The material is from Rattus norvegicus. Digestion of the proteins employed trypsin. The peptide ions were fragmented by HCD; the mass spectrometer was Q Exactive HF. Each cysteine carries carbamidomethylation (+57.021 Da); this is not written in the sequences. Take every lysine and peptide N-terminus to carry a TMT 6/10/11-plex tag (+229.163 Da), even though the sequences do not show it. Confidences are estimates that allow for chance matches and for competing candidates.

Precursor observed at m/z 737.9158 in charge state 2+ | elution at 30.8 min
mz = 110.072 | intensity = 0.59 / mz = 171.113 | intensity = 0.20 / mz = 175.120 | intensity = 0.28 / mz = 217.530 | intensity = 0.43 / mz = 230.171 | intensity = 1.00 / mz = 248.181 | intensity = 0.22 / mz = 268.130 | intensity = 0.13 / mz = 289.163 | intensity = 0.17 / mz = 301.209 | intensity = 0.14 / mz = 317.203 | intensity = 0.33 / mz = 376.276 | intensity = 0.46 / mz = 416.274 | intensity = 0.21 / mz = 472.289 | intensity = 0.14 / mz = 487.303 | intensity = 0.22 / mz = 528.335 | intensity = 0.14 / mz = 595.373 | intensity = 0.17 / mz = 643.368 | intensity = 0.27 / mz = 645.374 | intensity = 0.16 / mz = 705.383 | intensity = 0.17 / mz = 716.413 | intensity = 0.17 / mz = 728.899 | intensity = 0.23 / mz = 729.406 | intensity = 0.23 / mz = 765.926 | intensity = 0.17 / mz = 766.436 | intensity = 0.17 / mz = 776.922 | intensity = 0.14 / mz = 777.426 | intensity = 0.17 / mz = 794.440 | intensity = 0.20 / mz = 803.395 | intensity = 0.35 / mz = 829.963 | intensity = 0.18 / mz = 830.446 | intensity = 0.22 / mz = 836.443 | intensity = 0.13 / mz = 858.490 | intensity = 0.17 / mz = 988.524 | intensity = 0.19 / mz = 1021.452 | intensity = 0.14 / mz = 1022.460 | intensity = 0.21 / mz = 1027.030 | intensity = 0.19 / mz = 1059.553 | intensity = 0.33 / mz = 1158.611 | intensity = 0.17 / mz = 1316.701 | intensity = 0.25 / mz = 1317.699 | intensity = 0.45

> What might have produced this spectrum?
1. SVASAAAALSQNR [confident, 99%]

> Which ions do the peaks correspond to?
y1+ 175.120, intact tag 230.171, y2+ 289.163, b1+ 317.203, b2+ 416.274, b3+ 487.303, b5+ 645.374, b6+ 716.413, precursor-H2O++ 728.899, precursor-NH3++ 729.406, y8+ 830.446, b8+ 858.490, y10+ 988.524, y11+ 1059.553, y12+ 1158.611

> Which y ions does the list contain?
y1, y2, y8, y10, y11 and y12.

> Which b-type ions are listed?
b1, b2, b3, b5, b6 and b8.

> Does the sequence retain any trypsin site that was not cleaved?
Missed cleavages: none.

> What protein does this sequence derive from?
Dolichyl-diphosphooligosaccharide--protein glycosyltransferase subunit 2 (Rpn2, P25235), residues 254 to 266.